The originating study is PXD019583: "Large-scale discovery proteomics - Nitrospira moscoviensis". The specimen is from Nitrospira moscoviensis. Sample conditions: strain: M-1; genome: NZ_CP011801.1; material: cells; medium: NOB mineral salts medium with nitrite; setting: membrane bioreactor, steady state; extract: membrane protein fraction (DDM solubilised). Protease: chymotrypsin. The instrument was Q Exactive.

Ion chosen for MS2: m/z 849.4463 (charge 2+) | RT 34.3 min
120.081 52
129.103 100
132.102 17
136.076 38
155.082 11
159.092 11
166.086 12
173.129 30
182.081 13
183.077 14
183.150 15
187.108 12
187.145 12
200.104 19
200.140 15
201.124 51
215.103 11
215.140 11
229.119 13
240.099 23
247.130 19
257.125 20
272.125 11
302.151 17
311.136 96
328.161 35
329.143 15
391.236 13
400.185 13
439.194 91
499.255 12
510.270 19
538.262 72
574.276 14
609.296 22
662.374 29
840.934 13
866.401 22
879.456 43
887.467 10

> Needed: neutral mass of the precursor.
It comes to 1696.878 Da, via (m/z − 1.00728) × 2.

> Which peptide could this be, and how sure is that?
{"[Gln->pyro-Glu]-QAQQVAQEAVKSTVDL": "90%"}

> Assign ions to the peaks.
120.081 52 ?
129.103 100 ?
132.102 17 y1
136.076 38 ?
155.082 11 a2
159.092 11 ?
166.086 12 ?
173.129 30 ?
182.081 13 ?
183.077 14 b2
183.150 15 ?
187.108 12 ?
187.145 12 ?
200.104 19 ?
200.140 15 ?
201.124 51 ?
215.103 11 ?
215.140 11 ?
229.119 13 y2-H2O
240.099 23 ?
247.130 19 y2
257.125 20 ?
272.125 11 ?
302.151 17 ?
311.136 96 b3
328.161 35 int AQQ
329.143 15 ?
391.236 13 ?
400.185 13 int AQEA
439.194 91 b4
499.255 12 ?
510.270 19 a5
538.262 72 b5
574.276 14 ?
609.296 22 b6
662.374 29 y6
840.934 13 prec-NH3++
866.401 22 b8
879.456 43 ?
887.467 10 ?

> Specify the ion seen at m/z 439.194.
The peak at m/z 439.194 belongs to b4, i.e. the first 4 residues (QAQQ), charge 1+.